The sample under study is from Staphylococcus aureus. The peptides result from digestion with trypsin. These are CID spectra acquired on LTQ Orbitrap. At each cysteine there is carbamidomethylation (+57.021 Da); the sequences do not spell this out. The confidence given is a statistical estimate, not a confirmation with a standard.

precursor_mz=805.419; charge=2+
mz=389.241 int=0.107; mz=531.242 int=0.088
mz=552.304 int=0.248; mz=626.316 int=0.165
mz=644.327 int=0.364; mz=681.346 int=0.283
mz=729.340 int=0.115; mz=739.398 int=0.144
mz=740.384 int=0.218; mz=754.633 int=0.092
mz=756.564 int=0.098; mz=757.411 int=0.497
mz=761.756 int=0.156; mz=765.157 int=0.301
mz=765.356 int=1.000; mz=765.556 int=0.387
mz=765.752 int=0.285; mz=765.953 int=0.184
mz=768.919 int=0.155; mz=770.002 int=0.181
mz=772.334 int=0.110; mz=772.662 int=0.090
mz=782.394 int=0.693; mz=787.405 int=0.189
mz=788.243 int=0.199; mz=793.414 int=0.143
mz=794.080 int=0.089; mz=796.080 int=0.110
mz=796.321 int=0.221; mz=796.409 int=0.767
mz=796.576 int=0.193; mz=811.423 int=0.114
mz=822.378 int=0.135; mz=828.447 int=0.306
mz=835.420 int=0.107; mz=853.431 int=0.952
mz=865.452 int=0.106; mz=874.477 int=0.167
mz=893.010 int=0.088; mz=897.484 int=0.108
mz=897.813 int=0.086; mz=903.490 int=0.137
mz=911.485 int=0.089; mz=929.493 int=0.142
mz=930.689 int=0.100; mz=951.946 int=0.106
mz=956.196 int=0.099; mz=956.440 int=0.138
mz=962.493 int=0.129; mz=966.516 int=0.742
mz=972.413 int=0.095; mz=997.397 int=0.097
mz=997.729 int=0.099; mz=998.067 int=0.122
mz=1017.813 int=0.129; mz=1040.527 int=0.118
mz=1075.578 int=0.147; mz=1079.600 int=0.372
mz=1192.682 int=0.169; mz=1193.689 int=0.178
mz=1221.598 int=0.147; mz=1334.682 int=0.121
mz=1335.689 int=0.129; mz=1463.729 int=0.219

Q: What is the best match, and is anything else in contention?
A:
- SSNELLLATEYLEK (secure)

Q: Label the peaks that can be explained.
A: y(3) (389.241), y(4) (552.304), y(5) (681.346), y(6) (782.394), y(7) (853.431), y(8) (966.516), y(9) (1079.600), y(10) (1192.682), b(5) (531.242), b(6) (644.327), b(7) (757.411), b(8) (828.447), b(9) (929.493), b(11) (1221.598), b(12) (1334.682), b(13) (1463.729), y(7)-H2O (835.420), b(6)-H2O (626.316), b(7)-H2O (739.398), b(7)-NH3 (740.384), b(8)-NH3 (811.423), b(9)-H2O (911.485), b(10)-H2O (1040.527), precursor-H2O++ (796.409), y(10) M+1 (1193.689), b(12) M+1 (1335.689)

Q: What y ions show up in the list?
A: y3, y4, y5, y6, y7, y8, y9 and y10.

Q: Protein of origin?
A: Transcription termination/antitermination protein NusA (nusA, A0A6G4QKM0), residues 2 to 15; it is shared, with other genes numbering 1.

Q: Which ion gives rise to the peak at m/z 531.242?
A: The peak at m/z 531.242 is b(5): the first 5 residues (SSNEL), charge 1+.

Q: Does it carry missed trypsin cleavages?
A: Count: 0.